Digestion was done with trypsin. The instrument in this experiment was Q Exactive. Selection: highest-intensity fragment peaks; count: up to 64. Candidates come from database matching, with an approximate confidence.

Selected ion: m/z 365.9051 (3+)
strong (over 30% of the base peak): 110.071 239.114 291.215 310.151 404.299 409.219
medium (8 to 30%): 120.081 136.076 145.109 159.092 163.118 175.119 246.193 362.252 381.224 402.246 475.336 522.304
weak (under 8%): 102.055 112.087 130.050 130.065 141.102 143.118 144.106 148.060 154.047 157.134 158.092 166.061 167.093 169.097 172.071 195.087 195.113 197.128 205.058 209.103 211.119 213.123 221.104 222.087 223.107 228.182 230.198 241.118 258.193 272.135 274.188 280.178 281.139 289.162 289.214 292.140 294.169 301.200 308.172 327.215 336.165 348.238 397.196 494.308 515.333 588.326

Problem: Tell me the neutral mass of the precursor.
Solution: 1094.693 Da; that is (m/z − 1.00728) times 3.

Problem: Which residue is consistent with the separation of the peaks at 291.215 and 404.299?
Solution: The spacing comes out at 113.084. That corresponds to leucine or isoleucine (L/I), residue mass 113.084.

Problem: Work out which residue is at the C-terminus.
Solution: Lysine (K)

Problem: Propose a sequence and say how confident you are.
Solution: {"THAVLVALK(itraq4)": "99%"}

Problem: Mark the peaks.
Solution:
m/z 291.22: y1
m/z 404.30: y2
m/z 475.34: y3
m/z 239.11: b2
m/z 310.15: b3
m/z 409.22: b4
m/z 522.30: b5
m/z 274.19: y1-NH3
m/z 221.10: b2-H2O
m/z 292.14: b3-H2O
m/z 211.12: a2
m/z 381.22: a4
m/z 494.31: a5
m/z 209.10: int HA
m/z 308.17: int HAV
m/z 110.07: H immonium
m/z 145.11: tag ion

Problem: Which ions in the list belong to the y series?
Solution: y1, y2 and y3.

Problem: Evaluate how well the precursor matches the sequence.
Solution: Referenced to the computed m/z of 365.9051, the error is +0.1 ppm.

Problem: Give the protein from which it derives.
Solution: Proteasome subunit alpha type-1 (Psma1, Q9R1P4), residues 42 to 50.

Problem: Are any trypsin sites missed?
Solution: No site was missed.